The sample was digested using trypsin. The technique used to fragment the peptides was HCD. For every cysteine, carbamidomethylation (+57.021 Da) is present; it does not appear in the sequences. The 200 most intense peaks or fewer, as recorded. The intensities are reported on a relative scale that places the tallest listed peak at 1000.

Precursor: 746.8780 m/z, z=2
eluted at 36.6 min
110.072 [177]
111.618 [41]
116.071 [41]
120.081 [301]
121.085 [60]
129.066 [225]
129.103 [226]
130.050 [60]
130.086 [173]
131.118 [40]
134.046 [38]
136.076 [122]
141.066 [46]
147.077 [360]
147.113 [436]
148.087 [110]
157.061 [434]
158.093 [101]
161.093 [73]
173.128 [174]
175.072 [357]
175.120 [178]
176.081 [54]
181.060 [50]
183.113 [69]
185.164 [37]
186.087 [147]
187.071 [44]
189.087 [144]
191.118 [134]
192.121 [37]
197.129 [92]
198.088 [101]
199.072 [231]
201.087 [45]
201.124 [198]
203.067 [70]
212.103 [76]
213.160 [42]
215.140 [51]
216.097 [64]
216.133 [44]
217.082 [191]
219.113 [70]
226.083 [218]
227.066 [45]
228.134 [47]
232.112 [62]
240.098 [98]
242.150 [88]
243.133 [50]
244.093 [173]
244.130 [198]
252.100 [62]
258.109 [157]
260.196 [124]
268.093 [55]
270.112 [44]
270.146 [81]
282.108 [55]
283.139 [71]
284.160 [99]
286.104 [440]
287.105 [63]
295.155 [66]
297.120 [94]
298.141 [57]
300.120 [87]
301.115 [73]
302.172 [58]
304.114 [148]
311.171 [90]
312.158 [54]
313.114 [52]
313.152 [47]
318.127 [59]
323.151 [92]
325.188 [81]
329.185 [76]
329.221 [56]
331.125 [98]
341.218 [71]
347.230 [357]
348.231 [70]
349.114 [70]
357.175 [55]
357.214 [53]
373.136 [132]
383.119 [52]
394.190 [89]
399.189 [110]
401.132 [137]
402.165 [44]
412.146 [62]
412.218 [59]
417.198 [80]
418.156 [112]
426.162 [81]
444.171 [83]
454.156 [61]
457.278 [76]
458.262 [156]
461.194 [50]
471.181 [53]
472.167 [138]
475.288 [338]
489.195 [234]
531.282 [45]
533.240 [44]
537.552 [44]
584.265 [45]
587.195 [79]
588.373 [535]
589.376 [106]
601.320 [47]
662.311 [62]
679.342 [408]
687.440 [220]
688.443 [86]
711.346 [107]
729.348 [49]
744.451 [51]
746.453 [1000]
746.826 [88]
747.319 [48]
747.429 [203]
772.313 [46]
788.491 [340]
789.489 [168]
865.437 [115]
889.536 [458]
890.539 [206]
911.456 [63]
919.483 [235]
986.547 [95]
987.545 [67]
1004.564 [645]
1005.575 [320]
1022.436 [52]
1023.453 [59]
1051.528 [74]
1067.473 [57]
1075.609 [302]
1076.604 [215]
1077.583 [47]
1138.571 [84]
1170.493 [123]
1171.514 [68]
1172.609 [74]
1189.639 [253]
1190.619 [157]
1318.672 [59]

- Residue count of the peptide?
  14 residues in total.

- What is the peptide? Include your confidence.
  SSENADTTVLQSIK (high, 99%)

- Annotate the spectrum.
  129.103 → y1-H2O
130.086 → y1-NH3
147.077 → a2
147.113 → y1
157.061 → b2-H2O
158.093 → int(NA-CO)
173.128 → int(TV-CO)
175.072 → b2
183.113 → int(TV-H2O)
185.164 → int(VL-CO)
186.087 → int(NA)
187.071 → int(AD)
189.087 → int(SE-CO)
198.088 → int(QS-H2O)
199.072 → int(SE-H2O)
201.124 → int(TV)
213.160 → int(VL)
216.097 → int(QS)
217.082 → int(SE)
226.083 → int(EN-H2O)
242.150 → int(LQ)
244.093 → int(EN)
260.196 → y2
284.160 → int(TTV-H2O)
286.104 → b3-H2O
287.105 → b3-H2O 13C
300.120 → int(DTT-H2O)
301.115 → int(NAD)
302.172 → int(TTV)
304.114 → b3
311.171 → int(LQS-H2O)
313.114 → int(SEN-H2O)
318.127 → int(DTT)
329.185 → int(LQS)
329.221 → y3-H2O
331.125 → int(SEN)
341.218 → int(VLQ)
347.230 → y3
348.231 → y3 13C
401.132 → b4-NH3
402.165 → int(SENA)
417.198 → int(DTTV)
418.156 → b4
457.278 → y4-H2O
458.262 → y4-NH3
471.181 → b5-H2O
472.167 → b5-NH3
475.288 → y4
489.195 → b5
587.195 → b6-NH3
588.373 → y5
589.376 → y5 13C
687.440 → y6
688.443 → y6 13C
788.491 → y7
789.489 → y7 13C
889.536 → y8
890.539 → y8 13C
986.547 → y9-H2O
987.545 → y9-H2O 13C
1004.564 → y9
1005.575 → y9 13C
1075.609 → y10
1076.604 → y10 13C
1172.609 → y11-NH3
1189.639 → y11
1318.672 → y12

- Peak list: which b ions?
  b2, b3, b4 and b5.

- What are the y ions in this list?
  y1, y2, y3, y4, y5, y6, y7, y8, y9, y10, y11 and y12.

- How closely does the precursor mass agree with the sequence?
  The expected m/z is 746.8781, making the error -0.1 ppm.